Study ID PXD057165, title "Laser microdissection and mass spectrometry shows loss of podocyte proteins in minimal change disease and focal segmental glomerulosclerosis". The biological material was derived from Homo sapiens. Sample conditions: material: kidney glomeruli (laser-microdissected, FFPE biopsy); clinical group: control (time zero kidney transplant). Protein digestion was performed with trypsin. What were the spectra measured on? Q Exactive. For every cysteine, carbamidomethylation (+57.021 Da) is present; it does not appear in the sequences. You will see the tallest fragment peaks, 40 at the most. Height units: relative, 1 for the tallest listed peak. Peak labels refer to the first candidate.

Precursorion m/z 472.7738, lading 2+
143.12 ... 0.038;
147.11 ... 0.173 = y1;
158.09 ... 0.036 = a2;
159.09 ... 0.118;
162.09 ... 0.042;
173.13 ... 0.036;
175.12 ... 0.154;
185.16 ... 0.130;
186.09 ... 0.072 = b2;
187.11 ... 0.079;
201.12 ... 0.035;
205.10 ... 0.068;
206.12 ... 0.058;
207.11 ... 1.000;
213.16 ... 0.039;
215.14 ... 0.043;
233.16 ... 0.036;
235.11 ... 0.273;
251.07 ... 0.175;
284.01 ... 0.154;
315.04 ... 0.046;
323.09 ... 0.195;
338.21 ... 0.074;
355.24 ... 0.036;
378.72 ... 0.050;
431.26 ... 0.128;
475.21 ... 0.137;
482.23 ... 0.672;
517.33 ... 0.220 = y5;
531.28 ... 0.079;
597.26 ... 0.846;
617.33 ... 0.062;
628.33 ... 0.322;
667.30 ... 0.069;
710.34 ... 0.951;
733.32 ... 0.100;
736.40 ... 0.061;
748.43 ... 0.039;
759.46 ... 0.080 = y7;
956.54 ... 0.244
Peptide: ANEILASVK, 90%
Modifications: none; Formula: C41H73N11O14; Monoisotopic mass: 943.5338 Da; Precursor mass error: -0.8 ppm; Bonds covered: 3 of 8; Protein match: Podocalyxin (PODXL, O00592); Position in protein: 71-79; Organism: Homo sapiens; Residues whose order the peaks leave open: A1-N2, E3-I4, L5-V8